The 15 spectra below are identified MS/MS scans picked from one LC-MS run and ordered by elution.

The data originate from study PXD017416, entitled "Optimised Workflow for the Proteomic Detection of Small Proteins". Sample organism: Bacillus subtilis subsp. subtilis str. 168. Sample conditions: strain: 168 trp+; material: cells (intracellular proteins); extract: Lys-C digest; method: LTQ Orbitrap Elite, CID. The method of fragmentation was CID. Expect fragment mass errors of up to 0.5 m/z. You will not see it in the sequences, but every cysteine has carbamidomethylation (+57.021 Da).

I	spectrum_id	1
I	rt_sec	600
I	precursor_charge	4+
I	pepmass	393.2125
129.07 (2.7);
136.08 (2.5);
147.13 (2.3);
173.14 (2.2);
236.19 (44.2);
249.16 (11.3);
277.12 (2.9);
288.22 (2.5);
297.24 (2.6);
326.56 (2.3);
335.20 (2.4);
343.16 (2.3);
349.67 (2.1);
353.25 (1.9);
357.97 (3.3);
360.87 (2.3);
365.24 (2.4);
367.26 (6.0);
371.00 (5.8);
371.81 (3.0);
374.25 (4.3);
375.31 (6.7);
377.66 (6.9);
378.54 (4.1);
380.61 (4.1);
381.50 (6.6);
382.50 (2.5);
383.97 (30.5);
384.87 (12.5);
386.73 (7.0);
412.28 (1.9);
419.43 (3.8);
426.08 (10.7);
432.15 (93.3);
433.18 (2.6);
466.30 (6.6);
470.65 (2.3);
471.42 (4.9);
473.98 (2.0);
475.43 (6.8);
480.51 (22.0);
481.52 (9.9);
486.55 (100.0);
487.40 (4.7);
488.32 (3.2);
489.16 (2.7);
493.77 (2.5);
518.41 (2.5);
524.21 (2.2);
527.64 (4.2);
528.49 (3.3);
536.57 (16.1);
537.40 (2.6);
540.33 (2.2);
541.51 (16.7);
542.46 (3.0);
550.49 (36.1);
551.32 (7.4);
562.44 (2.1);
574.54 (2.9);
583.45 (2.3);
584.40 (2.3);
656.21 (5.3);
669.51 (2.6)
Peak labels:
136.08,imm. Y
147.13,y1
236.19,y5++
249.16,a2
277.12,b2
374.25,y4
412.28,a3
426.08,y11-H2O+++
432.15,y11+++
471.42,y5
480.51,y12-H2O+++
486.55,y12+++
541.51,b8-H2O++
550.49,b8++
ID: IYYRHTQHPGGLK
Confidence: 0.99
Species: Bacillus subtilis

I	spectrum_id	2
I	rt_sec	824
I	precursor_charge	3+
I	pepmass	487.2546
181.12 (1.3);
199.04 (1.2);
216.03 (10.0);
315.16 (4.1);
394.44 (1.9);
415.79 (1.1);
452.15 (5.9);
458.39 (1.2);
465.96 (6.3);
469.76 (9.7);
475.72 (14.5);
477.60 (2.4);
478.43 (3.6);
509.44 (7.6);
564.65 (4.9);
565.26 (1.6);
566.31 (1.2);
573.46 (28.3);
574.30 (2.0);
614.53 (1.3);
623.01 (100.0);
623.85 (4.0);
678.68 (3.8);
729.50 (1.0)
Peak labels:
216.03,b2
315.16,b3
509.44,y9++
573.46,y10++
623.01,y11++
ID: SQVQDDQVRVTGK
Confidence: 0.90
Species: Bacillus subtilis

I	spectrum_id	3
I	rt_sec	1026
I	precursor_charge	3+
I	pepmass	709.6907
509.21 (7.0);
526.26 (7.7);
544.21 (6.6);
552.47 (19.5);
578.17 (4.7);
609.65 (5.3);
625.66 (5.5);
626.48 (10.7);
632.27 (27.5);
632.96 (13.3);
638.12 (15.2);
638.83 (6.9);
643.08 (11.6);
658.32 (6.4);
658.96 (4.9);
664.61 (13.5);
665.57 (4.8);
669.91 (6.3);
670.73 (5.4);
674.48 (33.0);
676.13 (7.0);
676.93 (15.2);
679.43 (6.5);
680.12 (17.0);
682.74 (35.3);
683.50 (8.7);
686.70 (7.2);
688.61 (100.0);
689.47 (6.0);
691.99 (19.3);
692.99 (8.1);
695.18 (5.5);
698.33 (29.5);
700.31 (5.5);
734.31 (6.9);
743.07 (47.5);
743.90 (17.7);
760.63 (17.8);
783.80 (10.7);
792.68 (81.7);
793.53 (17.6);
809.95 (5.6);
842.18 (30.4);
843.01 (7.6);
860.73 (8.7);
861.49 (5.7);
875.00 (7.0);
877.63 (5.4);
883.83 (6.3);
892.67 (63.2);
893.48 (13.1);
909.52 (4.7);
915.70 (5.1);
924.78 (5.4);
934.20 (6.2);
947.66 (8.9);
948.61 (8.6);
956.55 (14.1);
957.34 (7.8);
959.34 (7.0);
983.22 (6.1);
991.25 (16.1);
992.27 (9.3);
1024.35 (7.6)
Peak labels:
526.26,b5-H2O
544.21,b5
552.47,y10++
578.17,y5
638.12,y17+++
674.48,y12++
688.61,b13-H2O++
743.07,y13++
792.68,y14++
842.18,y15++
892.67,y16++
909.52,b8
956.55,y17++
991.25,b18++
1024.35,b9
ID: TNQTVVHEDNAAIRGM(+15.99)INK
Confidence: 0.99
Species: Bacillus subtilis

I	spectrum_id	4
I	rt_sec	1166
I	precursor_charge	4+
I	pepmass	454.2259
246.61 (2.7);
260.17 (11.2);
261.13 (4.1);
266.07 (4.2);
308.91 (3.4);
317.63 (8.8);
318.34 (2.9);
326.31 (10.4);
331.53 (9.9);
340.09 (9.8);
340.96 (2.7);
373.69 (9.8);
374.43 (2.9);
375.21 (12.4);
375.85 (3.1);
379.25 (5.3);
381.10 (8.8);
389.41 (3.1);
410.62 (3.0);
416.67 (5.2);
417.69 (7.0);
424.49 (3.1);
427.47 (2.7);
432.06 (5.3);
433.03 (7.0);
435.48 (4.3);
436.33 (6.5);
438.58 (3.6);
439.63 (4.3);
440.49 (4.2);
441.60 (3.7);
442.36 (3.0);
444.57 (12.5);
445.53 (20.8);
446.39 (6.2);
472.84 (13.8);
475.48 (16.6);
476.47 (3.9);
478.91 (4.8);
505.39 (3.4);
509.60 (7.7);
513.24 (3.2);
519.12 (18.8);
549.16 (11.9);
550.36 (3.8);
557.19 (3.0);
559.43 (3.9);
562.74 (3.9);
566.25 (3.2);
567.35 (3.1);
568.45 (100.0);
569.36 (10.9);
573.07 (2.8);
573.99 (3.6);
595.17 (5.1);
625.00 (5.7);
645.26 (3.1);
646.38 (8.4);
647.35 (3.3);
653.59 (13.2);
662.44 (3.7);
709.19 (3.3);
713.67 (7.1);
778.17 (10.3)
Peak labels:
260.17,y2
266.07,b2
340.09,b6++ or y6++
381.10,b3
475.48,y8++
519.12,b13+++
549.16,b5-NH3
550.36,b5-NH3 isotope
566.25,b5
568.45,y9++
653.59,y11++
778.17,b13++
ID: KHDQGLWDRSSDELK
Confidence: 0.99
Species: Bacillus subtilis

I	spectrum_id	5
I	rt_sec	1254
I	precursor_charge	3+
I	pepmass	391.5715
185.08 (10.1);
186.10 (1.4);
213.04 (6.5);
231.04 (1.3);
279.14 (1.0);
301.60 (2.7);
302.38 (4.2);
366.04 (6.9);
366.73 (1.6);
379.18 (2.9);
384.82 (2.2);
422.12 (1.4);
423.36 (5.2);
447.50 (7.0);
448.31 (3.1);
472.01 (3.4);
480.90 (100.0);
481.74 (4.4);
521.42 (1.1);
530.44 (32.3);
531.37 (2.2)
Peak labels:
185.08,a2
213.04,b2
423.36,y7++
480.90,y8++
530.44,y9++
ID: IVDTLNRTLK
Confidence: 0.90
Species: Bacillus subtilis

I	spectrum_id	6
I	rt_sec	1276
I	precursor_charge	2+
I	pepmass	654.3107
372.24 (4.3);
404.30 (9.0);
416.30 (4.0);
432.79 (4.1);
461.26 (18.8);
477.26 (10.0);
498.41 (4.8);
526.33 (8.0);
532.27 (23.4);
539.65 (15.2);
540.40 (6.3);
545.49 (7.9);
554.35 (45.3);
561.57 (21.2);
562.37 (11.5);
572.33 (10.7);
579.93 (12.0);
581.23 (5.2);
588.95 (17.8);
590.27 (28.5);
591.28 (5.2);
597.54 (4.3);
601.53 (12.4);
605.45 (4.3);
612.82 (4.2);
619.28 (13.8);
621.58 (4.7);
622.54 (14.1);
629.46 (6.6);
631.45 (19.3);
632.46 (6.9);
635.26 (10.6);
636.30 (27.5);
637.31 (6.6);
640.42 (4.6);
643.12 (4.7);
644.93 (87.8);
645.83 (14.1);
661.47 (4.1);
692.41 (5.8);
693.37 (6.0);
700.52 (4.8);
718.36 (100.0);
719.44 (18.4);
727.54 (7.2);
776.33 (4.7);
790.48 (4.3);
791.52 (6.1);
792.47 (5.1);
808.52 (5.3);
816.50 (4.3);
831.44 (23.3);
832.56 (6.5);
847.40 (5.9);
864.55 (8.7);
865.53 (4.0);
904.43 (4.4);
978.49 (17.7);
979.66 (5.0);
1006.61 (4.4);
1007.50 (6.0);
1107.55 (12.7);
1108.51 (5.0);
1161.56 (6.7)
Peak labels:
404.30,y4
416.30,y9++
461.26,y5
477.26,b4
532.27,y6
554.35,y11++
572.33,b5-H2O
590.27,b5
591.28,b5 isotope
644.93,p-H2O++
661.47,y7
718.36,y8
719.44,y8 isotope
776.33,b7
831.44,y9
832.56,y9 isotope
847.40,b8
904.43,b9
978.49,y10
979.66,y10 isotope
1107.55,y11
1108.51,y11 isotope
1161.56,b12
ID: SIEM(+15.99)IGEAGGAEK
Confidence: 0.99
Species: Bacillus subtilis

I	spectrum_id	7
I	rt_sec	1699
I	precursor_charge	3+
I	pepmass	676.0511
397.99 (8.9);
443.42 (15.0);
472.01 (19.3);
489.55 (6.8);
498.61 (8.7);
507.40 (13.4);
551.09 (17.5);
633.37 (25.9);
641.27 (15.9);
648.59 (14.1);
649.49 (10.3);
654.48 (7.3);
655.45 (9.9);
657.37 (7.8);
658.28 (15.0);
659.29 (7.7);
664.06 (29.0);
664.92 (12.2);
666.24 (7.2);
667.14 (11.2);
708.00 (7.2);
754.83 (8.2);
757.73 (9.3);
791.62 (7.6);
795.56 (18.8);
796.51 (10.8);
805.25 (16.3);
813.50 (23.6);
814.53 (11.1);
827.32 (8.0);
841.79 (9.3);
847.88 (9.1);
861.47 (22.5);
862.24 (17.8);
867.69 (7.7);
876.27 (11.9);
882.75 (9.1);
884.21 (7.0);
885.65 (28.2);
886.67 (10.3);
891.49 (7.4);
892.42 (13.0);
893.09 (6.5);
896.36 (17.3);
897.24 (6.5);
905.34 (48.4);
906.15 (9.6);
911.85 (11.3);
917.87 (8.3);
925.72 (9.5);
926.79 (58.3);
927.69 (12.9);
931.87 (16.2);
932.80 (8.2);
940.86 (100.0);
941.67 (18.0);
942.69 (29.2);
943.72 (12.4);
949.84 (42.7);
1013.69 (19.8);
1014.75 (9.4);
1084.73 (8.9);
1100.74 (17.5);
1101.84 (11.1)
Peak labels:
472.01,y9++
507.40,y10++ or b9++
551.09,y11++
708.00,y14++
757.73,y15++
805.25,b15++
813.50,b7
814.53,b7 isotope
861.47,b16++
867.69,y8-H2O
885.65,y8
886.67,y8 isotope
892.42,y17++
905.34,b17++
926.79,b8
927.69,b8 isotope
940.86,b18++
942.69,y9
943.72,y9 isotope
1013.69,y10 or b9
1084.73,b10
1100.74,y11
1101.84,y11 isotope
ID: ENIRVNSISAGPIRTLSAK
Confidence: 0.99
Species: Bacillus subtilis

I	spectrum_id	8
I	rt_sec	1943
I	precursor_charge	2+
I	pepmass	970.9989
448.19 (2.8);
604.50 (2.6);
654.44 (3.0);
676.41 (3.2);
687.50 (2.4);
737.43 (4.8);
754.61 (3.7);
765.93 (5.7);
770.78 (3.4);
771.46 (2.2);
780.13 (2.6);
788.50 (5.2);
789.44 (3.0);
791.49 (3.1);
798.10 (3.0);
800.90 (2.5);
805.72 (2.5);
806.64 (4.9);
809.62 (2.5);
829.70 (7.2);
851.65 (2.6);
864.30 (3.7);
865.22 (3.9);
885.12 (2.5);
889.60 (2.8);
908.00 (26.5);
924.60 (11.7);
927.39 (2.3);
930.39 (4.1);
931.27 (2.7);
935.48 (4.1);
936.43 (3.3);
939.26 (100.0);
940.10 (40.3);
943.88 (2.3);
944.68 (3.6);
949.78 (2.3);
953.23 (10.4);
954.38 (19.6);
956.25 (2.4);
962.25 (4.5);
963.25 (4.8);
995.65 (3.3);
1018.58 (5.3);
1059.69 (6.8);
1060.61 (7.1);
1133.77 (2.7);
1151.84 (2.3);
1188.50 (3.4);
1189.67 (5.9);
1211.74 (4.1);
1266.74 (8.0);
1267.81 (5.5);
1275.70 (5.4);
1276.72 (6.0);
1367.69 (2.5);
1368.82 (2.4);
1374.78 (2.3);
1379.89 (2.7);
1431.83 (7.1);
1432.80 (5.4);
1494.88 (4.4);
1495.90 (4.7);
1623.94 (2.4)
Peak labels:
939.26,b10
940.10,b10 isotope
1059.69,y10
1275.70,y12
1374.78,y13
1431.83,y14
1432.80,y14 isotope
ID: SPVILGVSEGAGRYM(+15.99)GGFK
Confidence: 0.99
Species: Bacillus subtilis

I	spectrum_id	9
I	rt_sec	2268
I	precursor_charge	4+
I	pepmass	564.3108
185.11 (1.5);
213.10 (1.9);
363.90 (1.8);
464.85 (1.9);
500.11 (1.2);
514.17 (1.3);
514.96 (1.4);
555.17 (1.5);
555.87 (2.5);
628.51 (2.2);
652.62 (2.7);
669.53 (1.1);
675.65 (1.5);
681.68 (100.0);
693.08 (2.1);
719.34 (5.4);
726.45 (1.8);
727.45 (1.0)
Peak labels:
628.51,y12++
652.62,y18+++
681.68,y19+++
693.08,y13++
719.34,y20+++
ID: VISSDRVLELDVAMPGTPRAK
Confidence: 0.90
Species: Bacillus subtilis

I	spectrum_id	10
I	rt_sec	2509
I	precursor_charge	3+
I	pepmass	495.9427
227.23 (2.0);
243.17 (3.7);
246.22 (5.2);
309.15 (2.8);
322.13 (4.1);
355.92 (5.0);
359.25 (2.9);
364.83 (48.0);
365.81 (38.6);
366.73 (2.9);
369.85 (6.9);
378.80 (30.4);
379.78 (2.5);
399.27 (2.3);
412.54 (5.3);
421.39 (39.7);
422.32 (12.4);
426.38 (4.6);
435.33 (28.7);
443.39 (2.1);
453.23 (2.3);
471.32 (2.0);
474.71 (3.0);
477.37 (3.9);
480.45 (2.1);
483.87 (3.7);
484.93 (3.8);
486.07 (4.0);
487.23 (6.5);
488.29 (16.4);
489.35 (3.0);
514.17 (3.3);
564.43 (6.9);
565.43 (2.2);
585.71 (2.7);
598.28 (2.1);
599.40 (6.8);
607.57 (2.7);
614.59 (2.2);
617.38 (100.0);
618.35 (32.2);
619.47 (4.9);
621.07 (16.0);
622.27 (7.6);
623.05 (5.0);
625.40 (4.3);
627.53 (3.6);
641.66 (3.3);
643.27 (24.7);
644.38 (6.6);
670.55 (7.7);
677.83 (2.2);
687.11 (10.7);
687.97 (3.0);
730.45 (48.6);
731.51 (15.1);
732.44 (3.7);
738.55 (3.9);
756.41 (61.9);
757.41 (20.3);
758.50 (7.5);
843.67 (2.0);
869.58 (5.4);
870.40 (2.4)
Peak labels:
243.17,b2
246.22,y2
359.25,y3
378.80,b6++
399.27,b3
435.33,b7++
471.32,y4-NH3
488.29,y4
489.35,y4 isotope
599.40,y5-H2O
617.38,y5
618.35,y5 isotope
621.07,b10++
643.27,b5
644.38,b5 isotope
687.11,y11++
730.45,y6
731.51,y6 isotope
756.41,b6
757.41,b6 isotope
843.67,y7
869.58,b7
870.40,b7 isotope
ID: LERDELIEELVK
Confidence: 0.99
Species: Bacillus subtilis

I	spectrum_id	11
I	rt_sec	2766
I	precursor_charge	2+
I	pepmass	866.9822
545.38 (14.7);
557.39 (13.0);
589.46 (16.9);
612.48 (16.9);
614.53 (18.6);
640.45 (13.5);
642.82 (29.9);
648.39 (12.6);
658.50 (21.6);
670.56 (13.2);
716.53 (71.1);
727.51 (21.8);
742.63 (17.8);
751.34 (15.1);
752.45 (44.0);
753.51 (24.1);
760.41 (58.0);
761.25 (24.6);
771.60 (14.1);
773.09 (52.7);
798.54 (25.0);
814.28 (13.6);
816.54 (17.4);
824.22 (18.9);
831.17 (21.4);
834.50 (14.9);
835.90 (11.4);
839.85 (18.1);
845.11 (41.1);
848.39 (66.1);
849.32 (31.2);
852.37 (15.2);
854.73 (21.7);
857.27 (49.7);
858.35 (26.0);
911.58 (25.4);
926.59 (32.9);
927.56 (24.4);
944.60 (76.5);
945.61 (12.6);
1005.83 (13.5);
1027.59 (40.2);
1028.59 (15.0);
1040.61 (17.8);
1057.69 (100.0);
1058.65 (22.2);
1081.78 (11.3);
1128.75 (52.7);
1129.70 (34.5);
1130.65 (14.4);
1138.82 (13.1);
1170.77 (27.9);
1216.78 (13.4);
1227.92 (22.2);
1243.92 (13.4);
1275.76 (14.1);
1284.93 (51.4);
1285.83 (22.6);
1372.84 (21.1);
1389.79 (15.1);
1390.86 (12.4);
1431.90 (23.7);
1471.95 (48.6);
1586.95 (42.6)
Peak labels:
545.38,b6-H2O
614.53,y11++
648.39,a7
658.50,b7-H2O
716.53,y13++
760.41,y6
761.25,y6 isotope
771.60,b8-H2O
773.09,y14++
816.54,y15++
944.60,y8
945.61,y8 isotope
1040.61,y9-NH3
1057.69,y9
1058.65,y9 isotope
1170.77,y10
1227.92,y11
1243.92,b12
1284.93,y12
1285.83,y12 isotope
1372.84,b13
1431.90,y13
1471.95,b14
1586.95,b15
ID: TSIFGGIIALNREVDK
Confidence: 0.99
Species: Bacillus subtilis

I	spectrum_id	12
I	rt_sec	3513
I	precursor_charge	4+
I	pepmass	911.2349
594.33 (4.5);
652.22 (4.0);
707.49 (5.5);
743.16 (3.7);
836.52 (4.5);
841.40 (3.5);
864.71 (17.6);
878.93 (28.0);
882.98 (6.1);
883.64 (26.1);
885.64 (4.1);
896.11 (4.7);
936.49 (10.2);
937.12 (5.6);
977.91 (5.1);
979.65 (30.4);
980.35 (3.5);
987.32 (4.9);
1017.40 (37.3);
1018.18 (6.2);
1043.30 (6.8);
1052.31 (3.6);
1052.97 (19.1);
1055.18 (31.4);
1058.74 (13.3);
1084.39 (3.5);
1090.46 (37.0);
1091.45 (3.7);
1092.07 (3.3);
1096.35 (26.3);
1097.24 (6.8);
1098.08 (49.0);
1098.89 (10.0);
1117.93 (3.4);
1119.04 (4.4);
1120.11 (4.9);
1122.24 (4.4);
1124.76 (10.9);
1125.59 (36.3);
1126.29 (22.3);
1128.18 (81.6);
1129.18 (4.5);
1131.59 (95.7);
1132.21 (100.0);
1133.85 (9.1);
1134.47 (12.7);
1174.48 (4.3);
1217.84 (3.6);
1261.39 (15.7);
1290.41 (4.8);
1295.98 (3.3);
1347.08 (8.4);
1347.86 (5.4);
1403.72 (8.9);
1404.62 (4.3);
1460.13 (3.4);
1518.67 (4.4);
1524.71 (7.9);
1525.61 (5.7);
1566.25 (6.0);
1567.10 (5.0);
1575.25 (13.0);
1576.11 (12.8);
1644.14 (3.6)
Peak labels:
594.33,b5
707.49,b6
743.16,y14++
836.52,b7
885.64,y16++
936.49,y26+++
937.12,b17++
977.91,y18++
979.65,y27+++
1131.59,y31+++
1133.85,b31+++
1134.47,b20-H2O++
1295.98,y24++
1403.72,y26++
1524.71,y28++
ID: IHTELIETDSTGLYDALREQVSRFSGGPVIIPK
Confidence: 0.90
Species: Bacillus subtilis

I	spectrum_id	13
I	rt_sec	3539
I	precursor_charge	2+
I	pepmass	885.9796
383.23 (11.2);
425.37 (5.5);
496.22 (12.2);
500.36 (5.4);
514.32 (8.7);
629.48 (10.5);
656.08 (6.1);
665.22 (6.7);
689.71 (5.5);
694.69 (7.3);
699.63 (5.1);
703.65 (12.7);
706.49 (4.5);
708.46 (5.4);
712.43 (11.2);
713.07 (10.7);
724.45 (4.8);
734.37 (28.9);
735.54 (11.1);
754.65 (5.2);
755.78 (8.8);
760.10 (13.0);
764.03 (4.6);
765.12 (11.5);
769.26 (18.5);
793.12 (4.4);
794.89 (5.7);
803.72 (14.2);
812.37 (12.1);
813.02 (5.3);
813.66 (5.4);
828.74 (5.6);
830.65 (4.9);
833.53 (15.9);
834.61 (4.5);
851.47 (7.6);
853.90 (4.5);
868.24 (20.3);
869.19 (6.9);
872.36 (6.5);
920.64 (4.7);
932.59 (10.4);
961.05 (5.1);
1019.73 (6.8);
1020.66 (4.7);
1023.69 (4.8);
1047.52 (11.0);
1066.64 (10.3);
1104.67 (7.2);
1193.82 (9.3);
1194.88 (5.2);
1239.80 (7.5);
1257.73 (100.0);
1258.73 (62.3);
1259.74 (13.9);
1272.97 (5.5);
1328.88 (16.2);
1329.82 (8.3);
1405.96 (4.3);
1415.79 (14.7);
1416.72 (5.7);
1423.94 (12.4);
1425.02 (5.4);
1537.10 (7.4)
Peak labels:
425.37,b4-H2O
496.22,b5-H2O
514.32,b5
629.48,y11++
665.22,y12++
706.49,b7-H2O
708.46,y13++
712.43,b13++
724.45,b7
734.37,y6
735.54,y6 isotope
765.12,y14++
769.26,b14++
833.53,y7
834.61,y7 isotope
920.64,b9-H2O
932.59,y8
1019.73,b10-H2O
1020.66,b10-H2O isotope
1047.52,y9
1193.82,b11
1194.88,b11 isotope
1239.80,y11-H2O
1257.73,y11
1258.73,y11 isotope
1328.88,y12
1329.82,y12 isotope
1405.96,b13-H2O
1415.79,y13
1416.72,y13 isotope
1423.94,b13
1425.02,b13 isotope
1537.10,b14
ID: ELLSAPLDVVRTELSE
Confidence: 0.99
Species: Bacillus subtilis

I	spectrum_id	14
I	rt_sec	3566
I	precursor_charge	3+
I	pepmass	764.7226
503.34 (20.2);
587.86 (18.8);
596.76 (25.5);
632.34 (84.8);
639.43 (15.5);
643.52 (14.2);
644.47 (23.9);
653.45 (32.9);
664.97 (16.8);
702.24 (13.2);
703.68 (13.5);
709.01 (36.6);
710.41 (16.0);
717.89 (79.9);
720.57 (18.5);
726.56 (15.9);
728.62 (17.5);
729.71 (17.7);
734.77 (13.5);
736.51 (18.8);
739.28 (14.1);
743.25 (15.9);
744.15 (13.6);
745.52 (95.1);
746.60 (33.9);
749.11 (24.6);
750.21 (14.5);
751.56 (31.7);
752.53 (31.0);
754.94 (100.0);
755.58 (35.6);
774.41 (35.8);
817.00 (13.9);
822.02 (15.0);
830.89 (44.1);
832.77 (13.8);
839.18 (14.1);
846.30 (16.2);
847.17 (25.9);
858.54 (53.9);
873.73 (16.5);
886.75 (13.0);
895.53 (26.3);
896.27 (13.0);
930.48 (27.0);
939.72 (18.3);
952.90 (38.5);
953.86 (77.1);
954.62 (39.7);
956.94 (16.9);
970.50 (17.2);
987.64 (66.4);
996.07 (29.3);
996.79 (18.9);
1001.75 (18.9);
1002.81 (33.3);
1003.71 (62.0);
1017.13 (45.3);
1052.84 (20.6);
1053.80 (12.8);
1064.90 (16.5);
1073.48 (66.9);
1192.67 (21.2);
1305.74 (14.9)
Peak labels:
503.34,y4
587.86,b10-H2O++
596.76,b10++
632.34,y5
644.47,b11-H2O++
653.45,b11++
709.01,b12-H2O++
717.89,b12++
745.52,y6
746.60,y6 isotope
774.41,b7 or b13++
817.00,y13++
822.02,b14-H2O++
830.89,b14++
858.54,y7
873.73,y14++
895.53,b15++
930.48,b8
952.90,b16++
987.64,y8
996.07,y16++
1017.13,b17++
1073.48,b18++
1192.67,b10
1305.74,b11
ID: ATEMNLNRDFIELIENEIK
Confidence: 0.99
Species: Bacillus subtilis

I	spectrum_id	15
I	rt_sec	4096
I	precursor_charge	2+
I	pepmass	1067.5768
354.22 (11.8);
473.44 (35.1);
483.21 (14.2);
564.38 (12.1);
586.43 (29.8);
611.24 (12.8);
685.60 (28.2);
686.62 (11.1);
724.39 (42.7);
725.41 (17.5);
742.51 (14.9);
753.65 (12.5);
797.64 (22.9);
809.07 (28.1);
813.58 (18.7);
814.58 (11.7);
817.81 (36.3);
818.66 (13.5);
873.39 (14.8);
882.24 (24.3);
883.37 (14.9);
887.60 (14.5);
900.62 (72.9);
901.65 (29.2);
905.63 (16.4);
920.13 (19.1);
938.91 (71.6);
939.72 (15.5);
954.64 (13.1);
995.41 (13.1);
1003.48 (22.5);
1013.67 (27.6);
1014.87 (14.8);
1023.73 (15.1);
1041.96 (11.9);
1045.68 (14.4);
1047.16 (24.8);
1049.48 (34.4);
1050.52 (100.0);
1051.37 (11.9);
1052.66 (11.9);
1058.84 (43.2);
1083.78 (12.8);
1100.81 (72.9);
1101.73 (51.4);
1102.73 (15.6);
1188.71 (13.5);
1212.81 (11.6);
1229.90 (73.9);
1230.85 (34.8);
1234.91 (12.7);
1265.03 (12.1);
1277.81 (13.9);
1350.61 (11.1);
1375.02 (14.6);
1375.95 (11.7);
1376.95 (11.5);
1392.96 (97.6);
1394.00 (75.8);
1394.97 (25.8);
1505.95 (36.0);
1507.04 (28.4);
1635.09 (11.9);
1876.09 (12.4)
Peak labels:
354.22,b3-H2O
473.44,y4
586.43,y5
685.60,y6
686.62,y6 isotope
724.39,b6-H2O
742.51,b6
753.65,y13++
813.58,y7
814.58,y7 isotope
817.81,y14++
882.24,y15++
887.60,b7-H2O
900.62,y8
901.65,y8 isotope
905.63,b7
938.91,y16++
1013.67,y9
1014.87,y9 isotope
1058.84,p-H2O++
1083.78,y10-NH3
1100.81,y10
1101.73,y10 isotope
1212.81,y11-NH3
1229.90,y11
1230.85,y11 isotope
1392.96,y12
1394.00,y12 isotope
1505.95,y13
1507.04,y13 isotope
1876.09,y16
ID: EELEQLYESLSQVLGRLK
Confidence: 0.99
Species: Bacillus subtilis